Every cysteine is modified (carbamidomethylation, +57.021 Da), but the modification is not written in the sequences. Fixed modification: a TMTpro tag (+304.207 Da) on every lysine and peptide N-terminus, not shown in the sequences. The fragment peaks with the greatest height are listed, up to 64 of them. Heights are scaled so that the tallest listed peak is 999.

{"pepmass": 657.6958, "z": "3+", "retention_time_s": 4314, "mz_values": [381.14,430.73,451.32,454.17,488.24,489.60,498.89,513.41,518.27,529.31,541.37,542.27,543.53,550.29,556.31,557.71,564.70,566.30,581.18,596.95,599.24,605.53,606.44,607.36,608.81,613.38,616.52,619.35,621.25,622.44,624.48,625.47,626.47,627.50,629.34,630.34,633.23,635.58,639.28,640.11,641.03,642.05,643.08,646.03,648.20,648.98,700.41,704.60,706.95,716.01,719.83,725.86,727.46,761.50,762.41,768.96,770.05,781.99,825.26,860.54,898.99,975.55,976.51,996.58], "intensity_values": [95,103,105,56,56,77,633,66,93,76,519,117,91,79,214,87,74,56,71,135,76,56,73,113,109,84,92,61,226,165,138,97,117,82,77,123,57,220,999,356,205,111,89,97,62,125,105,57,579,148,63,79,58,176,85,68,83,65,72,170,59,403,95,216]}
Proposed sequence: ELDVVDPDGSVPVGLR [0.90]
Modified residues: only the fixed ones; Chemical formula: C80[13C]7H144N20[15N]2O29; Precursor mass error: +0.5 ppm; Cleavages seen: 6 of 15; Observed mass: 1970.066 Da; Residues whose order the peaks leave open: E1-V4, P7-G9, S10-V11, P12-L15
What each peak is: 498.89 y10++, 529.31 b2-H2O, 541.37 y5, 542.27 y5 isotope, 556.31 y11++, 706.95 b11-H2O++, 716.01 b11++, 727.46 y7, 761.50 b4, 762.41 b4 isotope, 860.54 b5, 898.99 b15++, 975.55 b6, 976.51 b6 isotope, 996.58 y10

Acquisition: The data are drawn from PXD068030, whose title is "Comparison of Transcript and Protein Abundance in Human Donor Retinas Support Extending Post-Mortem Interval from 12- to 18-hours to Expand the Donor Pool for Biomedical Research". Organism of origin: Homo sapiens. Conditions of this sample: material: retina (macular punch inferior to fovea); mixed in multiplex: post-mortem interval 12 h and 18 h, 7 donors; fraction: high pH fraction 17% acetonitrile. Digestion was done with trypsin. Instrument = Orbitrap Eclipse; fragmentation = CID. Fragment m/z values are accurate only to about 0.5.